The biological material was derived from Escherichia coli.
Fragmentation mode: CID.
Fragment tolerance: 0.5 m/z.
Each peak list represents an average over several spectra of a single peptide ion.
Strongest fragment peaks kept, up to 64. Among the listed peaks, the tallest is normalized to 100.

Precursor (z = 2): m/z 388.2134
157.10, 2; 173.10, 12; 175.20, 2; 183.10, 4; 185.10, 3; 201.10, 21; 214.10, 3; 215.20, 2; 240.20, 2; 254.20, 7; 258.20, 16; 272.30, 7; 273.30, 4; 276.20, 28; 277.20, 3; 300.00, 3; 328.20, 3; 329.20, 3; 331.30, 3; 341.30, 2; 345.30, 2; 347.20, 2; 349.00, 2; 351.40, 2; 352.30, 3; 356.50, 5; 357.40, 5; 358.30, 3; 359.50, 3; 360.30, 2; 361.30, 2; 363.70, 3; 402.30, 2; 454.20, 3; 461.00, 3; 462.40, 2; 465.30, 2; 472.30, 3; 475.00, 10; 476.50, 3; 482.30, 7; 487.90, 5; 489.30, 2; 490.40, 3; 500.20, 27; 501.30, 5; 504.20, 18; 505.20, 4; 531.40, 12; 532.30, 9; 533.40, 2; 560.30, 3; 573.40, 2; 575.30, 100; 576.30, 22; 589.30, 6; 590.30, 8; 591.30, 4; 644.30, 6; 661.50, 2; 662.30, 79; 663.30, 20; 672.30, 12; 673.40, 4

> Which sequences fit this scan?
  ISALDEK (95%)

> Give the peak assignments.
a2 173.10
b2-H2O 183.10
b2 201.10
b3-H2O 254.20
y2-H2O 258.20
y2 276.20
b5-H2O 482.30
b5 500.20
b5 M+1 501.30
y4 504.20
y4 M+1 505.20
y5 575.30
y5 M+1 576.30
y6-H2O 644.30
y6 662.30
y6 M+1 663.30

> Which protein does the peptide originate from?
Bifunctional chorismate mutase/prephenate dehydratase (pheA, P0A9J8), residues 14 to 20.

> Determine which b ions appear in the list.
b2 and b5.

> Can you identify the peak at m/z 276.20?
m/z 276.20: y2, the last 2 residues (EK), charge 1+.

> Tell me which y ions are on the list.
y2, y4, y5 and y6.